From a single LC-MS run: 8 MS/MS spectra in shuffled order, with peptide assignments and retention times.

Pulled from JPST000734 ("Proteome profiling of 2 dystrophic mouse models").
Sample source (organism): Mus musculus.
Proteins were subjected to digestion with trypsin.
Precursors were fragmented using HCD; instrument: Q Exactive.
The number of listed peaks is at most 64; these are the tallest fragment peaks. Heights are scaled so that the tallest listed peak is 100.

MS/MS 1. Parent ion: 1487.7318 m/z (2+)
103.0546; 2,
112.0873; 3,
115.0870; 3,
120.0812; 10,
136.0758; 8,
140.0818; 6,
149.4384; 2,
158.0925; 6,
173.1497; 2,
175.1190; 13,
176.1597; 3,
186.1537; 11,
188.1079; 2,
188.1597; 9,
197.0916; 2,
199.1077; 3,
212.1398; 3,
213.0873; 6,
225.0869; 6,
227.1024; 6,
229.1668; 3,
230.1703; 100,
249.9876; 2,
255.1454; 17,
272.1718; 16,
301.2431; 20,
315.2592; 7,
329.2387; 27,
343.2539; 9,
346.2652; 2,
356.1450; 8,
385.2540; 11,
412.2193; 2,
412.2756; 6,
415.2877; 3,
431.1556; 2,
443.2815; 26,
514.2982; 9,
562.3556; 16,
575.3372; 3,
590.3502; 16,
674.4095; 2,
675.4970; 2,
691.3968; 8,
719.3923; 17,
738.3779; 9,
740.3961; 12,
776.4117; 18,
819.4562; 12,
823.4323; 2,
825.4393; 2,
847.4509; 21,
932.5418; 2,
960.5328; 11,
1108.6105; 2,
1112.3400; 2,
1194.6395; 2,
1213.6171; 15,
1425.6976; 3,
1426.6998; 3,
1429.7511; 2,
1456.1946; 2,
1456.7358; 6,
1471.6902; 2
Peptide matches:
1. (+229.16)-VNFEGALFSGYAPDGGLYM(+15.99)PEELPR, probability 99%
Assignments:
* 112.0873 = immonium R-17
* 120.0812 = immonium F
* 136.0758 = immonium Y
* 158.0925 = y1-17
* 175.1190 = y1
* 199.1077 = int PE-28
* 213.0873 = int PD
* 227.1024 = int PE
* 230.1703 = cleaved tag
* 255.1454 = y2-17
* 272.1718 = y2
* 301.2431 = a1
* 329.2387 = b1
* 356.1450 = int PEE
* 385.2540 = y3
* 415.2877 = a2
* 443.2815 = b2
* 514.2982 = y4
* 562.3556 = a3
* 590.3502 = b3
* 691.3968 = a4
* 719.3923 = b4
* 740.3961 = y6
* 776.4117 = b5
* 819.4562 = a6
* 823.4323 = y7-64
* 847.4509 = b6
* 932.5418 = a7
* 960.5328 = b7
* 1194.6395 = b9
* 1213.6171 = y11-64
* 1425.6976 = y13-64
* 1426.6998 = y13-64 isotope
* 1471.6902 = y13-18
Recorded at 58.2 min

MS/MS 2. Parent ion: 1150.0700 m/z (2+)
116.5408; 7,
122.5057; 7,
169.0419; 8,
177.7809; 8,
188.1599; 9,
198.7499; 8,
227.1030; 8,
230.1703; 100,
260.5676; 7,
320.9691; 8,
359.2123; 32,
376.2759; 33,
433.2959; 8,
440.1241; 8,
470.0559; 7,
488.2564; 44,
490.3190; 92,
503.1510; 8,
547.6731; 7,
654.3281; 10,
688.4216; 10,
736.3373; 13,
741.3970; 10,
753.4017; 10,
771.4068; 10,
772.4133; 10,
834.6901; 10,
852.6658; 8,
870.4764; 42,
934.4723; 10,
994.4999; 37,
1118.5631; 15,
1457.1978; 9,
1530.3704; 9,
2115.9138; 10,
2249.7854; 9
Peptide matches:
1. (+229.16)-EEM(+15.99)TVVWNAPEYDGGK(+229.16), probability 99%
Assignments:
* 227.1030 = int PE
* 230.1703 = cleaved tag
* 359.2123 = b1
* 376.2759 = y1
* 433.2959 = y2
* 488.2564 = b2
* 490.3190 = y3
* 736.3373 = b4
* 771.4068 = b5-64
* 870.4764 = b6-64
* 934.4723 = b6
* 994.4999 = y7
Recorded at 44.9 min

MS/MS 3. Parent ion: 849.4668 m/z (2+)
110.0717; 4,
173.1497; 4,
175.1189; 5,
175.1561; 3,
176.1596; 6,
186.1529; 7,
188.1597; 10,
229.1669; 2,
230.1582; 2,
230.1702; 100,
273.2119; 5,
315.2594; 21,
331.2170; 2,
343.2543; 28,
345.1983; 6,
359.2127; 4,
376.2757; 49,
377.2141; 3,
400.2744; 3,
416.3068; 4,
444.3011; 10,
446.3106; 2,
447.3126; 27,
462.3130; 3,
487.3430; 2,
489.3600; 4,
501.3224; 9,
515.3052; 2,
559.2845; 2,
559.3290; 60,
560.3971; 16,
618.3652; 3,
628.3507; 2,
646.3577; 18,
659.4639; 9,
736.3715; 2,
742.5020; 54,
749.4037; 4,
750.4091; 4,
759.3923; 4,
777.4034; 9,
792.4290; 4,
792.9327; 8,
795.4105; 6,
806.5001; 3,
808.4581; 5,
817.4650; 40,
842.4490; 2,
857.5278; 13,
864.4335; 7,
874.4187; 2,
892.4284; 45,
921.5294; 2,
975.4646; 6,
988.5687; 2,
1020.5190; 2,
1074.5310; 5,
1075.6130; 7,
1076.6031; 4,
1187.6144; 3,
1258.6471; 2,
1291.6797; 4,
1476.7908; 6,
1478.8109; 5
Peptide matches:
1. (+229.16)-LTDSMDM(+15.99)VLAK(+229.16), probability 99%
Assignments:
* 230.1702 = cleaved tag
* 315.2594 = a1
* 343.2543 = b1
* 376.2757 = y1
* 416.3068 = a2
* 444.3011 = b2
* 447.3126 = y2
* 559.3290 = b3
* 560.3971 = y3
* 618.3652 = a4
* 628.3507 = b4-18
* 646.3577 = b4
* 659.4639 = y4
* 742.5020 = y5-64
* 749.4037 = a5
* 759.3923 = b5-18
* 777.4034 = b5
* 806.5001 = y5
* 817.4650 = precursor-64^2+
* 857.5278 = y6-64
* 864.4335 = a6
* 874.4187 = b6-18
* 892.4284 = b6
* 921.5294 = y6
* 975.4646 = b7-64
* 988.5687 = y7-64
* 1074.5310 = b8-64
* 1187.6144 = b9-64
* 1258.6471 = b10-64
* 1291.6797 = y10-64
Recorded at 46.7 min

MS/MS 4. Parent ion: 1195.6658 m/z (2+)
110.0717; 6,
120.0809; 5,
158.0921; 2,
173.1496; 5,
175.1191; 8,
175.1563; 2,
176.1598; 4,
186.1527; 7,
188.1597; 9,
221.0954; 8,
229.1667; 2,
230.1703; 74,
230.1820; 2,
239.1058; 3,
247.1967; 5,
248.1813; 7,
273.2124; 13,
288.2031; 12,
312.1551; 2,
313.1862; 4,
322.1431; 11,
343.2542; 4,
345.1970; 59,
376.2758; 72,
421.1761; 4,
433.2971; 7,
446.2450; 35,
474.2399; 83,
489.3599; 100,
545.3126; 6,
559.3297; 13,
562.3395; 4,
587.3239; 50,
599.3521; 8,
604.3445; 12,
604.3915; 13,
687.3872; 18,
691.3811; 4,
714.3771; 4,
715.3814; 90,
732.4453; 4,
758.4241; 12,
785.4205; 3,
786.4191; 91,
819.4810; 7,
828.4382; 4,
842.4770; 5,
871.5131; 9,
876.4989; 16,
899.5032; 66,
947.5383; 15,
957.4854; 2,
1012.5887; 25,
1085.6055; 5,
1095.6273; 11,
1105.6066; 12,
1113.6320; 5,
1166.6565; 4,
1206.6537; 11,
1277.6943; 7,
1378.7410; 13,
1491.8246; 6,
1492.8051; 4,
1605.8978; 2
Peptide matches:
1. (+229.16)-DELQALLTATGTAGSQDIK(+229.16), probability 99%
Assignments:
* 230.1703 = cleaved tag
* 313.1862 = int LQA
* 345.1970 = b1
* 376.2758 = y1
* 446.2450 = a2
* 474.2399 = b2
* 489.3599 = y2
* 559.3297 = a3
* 587.3239 = b3
* 604.3915 = y3
* 687.3872 = a4
* 715.3814 = b4
* 732.4453 = y4
* 758.4241 = a5
* 786.4191 = b5
* 819.4810 = y5
* 871.5131 = a6
* 876.4989 = y6
* 899.5032 = b6
* 947.5383 = y7
* 1012.5887 = b7
* 1095.6273 = b8-18
* 1105.6066 = y9
* 1113.6320 = b8
* 1166.6565 = b9-18
* 1206.6537 = y10
* 1277.6943 = y11
* 1378.7410 = y12
* 1491.8246 = y13
Recorded at 56.7 min

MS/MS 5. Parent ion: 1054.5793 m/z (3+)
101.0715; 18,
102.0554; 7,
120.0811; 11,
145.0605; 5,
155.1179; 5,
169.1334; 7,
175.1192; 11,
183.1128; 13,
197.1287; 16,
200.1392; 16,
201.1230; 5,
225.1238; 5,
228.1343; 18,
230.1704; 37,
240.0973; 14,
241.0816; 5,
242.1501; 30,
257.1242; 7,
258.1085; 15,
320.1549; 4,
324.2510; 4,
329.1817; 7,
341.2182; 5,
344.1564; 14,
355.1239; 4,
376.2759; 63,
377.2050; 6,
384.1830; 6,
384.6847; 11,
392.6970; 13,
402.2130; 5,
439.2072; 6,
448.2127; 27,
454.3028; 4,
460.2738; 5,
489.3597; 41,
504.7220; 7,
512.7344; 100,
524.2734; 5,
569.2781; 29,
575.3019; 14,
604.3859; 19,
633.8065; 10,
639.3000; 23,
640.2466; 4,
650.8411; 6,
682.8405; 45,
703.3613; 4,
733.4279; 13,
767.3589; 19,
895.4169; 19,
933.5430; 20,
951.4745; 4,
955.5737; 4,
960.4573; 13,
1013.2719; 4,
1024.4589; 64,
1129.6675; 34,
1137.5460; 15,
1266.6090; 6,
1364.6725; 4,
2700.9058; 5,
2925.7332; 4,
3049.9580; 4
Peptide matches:
1. (+229.16)-M(+15.99)FDQQEIQVLISGAQVPVSLEDLK(+229.16), probability 99%
Assignments:
* 101.0715 = immonium Q
* 102.0554 = immonium E
* 120.0811 = immonium F
* 230.1704 = cleaved tag
* 257.1242 = int GAQ
* 329.1817 = int ISGA
* 341.2182 = int IQV
* 344.1564 = int SGAQ
* 376.2759 = y1
* 377.2050 = b1
* 454.3028 = int IQVL
* 460.2738 = b2-64
* 489.3597 = y2
* 524.2734 = b2
* 575.3019 = b3-64
* 604.3859 = y3
* 639.3000 = b3
* 703.3613 = b4-64
* 733.4279 = y4
* 767.3589 = b4
* 895.4169 = b5
* 933.5430 = y6
* 960.4573 = b6-64
* 1024.4589 = b6
* 1129.6675 = y8
* 1137.5460 = b7
* 1364.6725 = b9
Recorded at 60.4 min

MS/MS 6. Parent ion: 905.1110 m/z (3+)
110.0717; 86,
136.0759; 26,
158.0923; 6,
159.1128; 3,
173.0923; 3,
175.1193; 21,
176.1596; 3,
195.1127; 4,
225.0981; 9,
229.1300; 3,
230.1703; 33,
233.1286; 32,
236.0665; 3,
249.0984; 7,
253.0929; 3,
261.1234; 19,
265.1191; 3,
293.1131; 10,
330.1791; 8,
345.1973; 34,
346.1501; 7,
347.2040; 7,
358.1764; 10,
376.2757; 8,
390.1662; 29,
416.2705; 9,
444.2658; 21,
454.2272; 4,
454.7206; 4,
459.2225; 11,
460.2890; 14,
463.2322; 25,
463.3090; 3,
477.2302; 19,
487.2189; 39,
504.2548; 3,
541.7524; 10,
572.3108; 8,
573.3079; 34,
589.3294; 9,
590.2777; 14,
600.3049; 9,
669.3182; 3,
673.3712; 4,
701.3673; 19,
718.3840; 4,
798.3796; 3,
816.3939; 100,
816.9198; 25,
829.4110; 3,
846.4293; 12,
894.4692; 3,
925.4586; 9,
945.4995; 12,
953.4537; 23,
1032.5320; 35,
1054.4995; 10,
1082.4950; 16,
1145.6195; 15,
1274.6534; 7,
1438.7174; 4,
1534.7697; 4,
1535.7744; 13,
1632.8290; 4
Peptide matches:
1. (+229.16)-DVEQDHEPPYEISVQEEITAR, probability 99%
Assignments:
* 110.0717 = immonium H
* 136.0759 = immonium Y
* 158.0923 = y1-17
* 173.0923 = int TA
* 175.1193 = y1
* 195.1127 = int PP
* 225.0981 = int DH-28
* 229.1300 = y2-17
* 230.1703 = cleaved tag
* 233.1286 = int PY-28
* 253.0929 = int DH
* 261.1234 = int PY
* 265.1191 = int YE-28
* 293.1131 = int YE
* 330.1791 = y3-17
* 345.1973 = b1
* 347.2040 = y3
* 358.1764 = int PPY
* 390.1662 = int PYE
* 416.2705 = a2
* 444.2658 = b2
* 460.2890 = y4
* 477.2302 = b6^2+
* 487.2189 = int EPPY
* 541.7524 = b7^2+
* 573.3079 = b3
* 589.3294 = y5
* 590.2777 = b8^2+
* 600.3049 = int PPYEI
* 673.3712 = a4
* 701.3673 = b4
* 798.3796 = b5-18
* 816.3939 = b5
* 829.4110 = y7-17
* 846.4293 = y7
* 925.4586 = a6
* 945.4995 = y8
* 953.4537 = b6
* 1032.5320 = y9
* 1054.4995 = a7
* 1082.4950 = b7
* 1145.6195 = y10
* 1274.6534 = y11
* 1534.7697 = y13
Recorded at 43.5 min

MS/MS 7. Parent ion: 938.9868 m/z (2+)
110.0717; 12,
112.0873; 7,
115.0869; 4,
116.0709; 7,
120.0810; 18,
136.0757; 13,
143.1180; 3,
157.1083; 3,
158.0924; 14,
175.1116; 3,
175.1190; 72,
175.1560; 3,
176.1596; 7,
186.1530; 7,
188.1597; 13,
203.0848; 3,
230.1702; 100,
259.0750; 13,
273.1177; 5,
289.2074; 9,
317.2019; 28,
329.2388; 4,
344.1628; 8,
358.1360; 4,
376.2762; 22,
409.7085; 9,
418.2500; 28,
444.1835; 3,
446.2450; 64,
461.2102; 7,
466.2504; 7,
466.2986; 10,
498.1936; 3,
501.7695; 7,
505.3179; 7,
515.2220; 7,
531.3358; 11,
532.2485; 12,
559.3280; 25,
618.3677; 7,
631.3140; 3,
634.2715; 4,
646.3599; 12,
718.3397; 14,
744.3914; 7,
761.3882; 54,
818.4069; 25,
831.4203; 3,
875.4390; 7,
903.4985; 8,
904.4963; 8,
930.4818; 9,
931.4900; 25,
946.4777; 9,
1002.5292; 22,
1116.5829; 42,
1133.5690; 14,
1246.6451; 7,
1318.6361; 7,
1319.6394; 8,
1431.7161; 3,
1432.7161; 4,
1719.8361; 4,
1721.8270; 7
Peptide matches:
1. (+229.16)-SELSDGIAMLVAGNDR, probability 99%
Assignments:
* 112.0873 = immonium R-17
* 157.1083 = y1-18
* 158.0924 = y1-17
* 175.1190 = y1
* 203.0848 = int AM
* 230.1702 = cleaved tag
* 273.1177 = y2-17
* 289.2074 = a1
* 317.2019 = b1
* 358.1360 = int AGND
* 418.2500 = a2
* 444.1835 = y4-17
* 446.2450 = b2
* 461.2102 = y4
* 515.2220 = y5-17
* 531.3358 = a3
* 532.2485 = y5
* 559.3280 = b3
* 618.3677 = a4
* 631.3140 = y6
* 646.3599 = b4
* 744.3914 = y7
* 761.3882 = b5
* 818.4069 = b6
* 875.4390 = y8
* 903.4985 = a7
* 904.4963 = a7 isotope
* 931.4900 = b7
* 946.4777 = y9
* 1002.5292 = b8
* 1116.5829 = y11
* 1133.5690 = b9
* 1246.6451 = b10
* 1318.6361 = y13
* 1319.6394 = y13 isotope
* 1431.7161 = y14
* 1432.7161 = y14 isotope
Recorded at 56.0 min

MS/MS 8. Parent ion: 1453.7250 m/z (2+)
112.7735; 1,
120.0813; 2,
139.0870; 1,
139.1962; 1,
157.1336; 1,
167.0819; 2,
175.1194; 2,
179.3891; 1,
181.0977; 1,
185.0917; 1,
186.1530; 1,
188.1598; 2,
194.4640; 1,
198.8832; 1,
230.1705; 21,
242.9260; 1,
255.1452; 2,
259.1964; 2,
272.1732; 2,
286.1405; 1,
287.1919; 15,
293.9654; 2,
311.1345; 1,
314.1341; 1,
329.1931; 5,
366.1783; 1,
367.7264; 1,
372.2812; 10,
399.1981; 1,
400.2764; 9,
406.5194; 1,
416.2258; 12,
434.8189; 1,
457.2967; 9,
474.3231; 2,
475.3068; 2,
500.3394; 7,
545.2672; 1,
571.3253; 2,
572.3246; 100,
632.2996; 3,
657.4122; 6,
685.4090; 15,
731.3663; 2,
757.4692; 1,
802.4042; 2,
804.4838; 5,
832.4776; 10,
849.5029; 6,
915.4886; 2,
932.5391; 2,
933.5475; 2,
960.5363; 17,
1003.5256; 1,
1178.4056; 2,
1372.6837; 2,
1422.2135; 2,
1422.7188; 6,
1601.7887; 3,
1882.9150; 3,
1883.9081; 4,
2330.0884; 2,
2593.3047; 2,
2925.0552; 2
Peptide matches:
1. (+229.16)-GLGDIFQPM(+15.99)TTEEQAQLAVSESGPR, probability 99%
Assignments:
* 120.0813 = immonium F
* 175.1194 = y1
* 230.1705 = cleaved tag
* 255.1452 = y2-17
* 259.1964 = a1
* 272.1732 = y2
* 286.1405 = int LGD
* 287.1919 = b1
* 329.1931 = y3
* 372.2812 = a2
* 399.1981 = y4-17
* 400.2764 = b2
* 416.2258 = y4
* 457.2967 = b3
* 545.2672 = y5
* 572.3246 = b4
* 632.2996 = y6
* 657.4122 = a5
* 685.4090 = b5
* 731.3663 = y7
* 802.4042 = y8
* 804.4838 = a6
* 832.4776 = b6
* 915.4886 = y9
* 932.5391 = a7
* 933.5475 = a7 isotope
* 960.5363 = b7
* 1601.7887 = y15
* 1882.9150 = y18-64
* 1883.9081 = y18-64 isotope
Recorded at 54.0 min